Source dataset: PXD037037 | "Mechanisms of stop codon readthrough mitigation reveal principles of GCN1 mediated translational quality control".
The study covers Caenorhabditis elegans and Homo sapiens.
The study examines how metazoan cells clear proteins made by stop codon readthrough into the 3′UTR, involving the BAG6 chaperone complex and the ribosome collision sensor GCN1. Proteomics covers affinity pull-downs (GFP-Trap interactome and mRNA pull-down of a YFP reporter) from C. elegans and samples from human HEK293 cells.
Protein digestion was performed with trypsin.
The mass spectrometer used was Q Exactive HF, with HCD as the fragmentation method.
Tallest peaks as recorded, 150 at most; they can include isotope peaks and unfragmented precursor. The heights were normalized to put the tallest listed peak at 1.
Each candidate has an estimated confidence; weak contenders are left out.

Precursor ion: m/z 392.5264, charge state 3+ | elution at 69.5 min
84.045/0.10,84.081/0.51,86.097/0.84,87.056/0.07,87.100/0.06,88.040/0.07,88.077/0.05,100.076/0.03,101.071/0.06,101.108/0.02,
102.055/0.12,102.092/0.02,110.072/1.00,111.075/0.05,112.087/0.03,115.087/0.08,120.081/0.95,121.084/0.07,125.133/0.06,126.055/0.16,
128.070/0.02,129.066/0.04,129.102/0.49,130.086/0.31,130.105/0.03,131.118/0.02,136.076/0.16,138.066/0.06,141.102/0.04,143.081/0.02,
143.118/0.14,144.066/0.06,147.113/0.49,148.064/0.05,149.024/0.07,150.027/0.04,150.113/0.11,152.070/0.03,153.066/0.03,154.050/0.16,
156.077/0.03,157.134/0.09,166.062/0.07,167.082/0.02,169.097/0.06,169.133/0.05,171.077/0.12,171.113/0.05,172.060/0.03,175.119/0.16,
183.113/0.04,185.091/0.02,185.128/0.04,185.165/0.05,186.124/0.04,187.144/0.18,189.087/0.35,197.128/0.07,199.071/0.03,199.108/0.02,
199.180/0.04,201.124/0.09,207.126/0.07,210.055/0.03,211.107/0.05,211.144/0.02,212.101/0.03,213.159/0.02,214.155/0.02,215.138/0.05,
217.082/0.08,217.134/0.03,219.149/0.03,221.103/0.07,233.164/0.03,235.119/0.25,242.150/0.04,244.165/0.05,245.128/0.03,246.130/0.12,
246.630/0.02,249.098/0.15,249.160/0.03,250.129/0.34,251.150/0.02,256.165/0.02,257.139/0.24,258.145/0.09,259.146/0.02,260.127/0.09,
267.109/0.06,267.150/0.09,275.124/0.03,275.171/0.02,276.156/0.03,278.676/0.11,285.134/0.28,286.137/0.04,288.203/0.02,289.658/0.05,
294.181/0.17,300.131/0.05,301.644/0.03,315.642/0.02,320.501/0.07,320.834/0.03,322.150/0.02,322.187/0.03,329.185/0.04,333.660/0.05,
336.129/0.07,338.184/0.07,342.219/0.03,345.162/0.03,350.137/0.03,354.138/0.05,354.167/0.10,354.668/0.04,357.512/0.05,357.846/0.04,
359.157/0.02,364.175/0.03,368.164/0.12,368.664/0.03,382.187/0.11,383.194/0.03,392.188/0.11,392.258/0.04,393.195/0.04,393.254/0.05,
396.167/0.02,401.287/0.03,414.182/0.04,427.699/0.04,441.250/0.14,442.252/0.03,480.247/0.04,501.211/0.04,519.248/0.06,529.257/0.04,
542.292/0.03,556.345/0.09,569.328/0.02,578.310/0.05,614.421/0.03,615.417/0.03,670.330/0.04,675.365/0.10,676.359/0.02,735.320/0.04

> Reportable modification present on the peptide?
Negative.

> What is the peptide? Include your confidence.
{"SEHFPHFFK": "secure, 99%"}

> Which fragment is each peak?
84.045 is imm. E-H2O; 84.081 is imm. K-NH3; 101.108 is imm. K; 102.055 is imm. E; 110.072 is imm. H; 111.075 is imm. H iso1; 120.081 is imm. F; 121.084 is imm. F iso1; 129.102 is y_1-H2O; 130.086 is y_1-NH3; 130.105 is y_1-H2O iso1; 147.113 is y_1; 189.087 is a_2; 199.071 is b_2-H2O; 217.082 is b_2; 289.658 is y_4^2; 294.181 is y_2; 320.501 is y_7^3; 320.834 is y_7^3 iso1; 336.129 is b_3-H2O; 338.184 is y_5^2; 354.138 is b_3; 359.157 is b_6-H2O^2; 368.164 is b_6^2; 368.664 is b_6^2 iso1; 382.187 is internal HFP; 383.194 is internal HFP iso1; 441.250 is y_3; 442.252 is y_3 iso1; 480.247 is y_7^2; 501.211 is b_4; 519.248 is internal HFPH; 529.257 is internal FPHF; 578.310 is y_4; 675.365 is y_5; 735.320 is b_6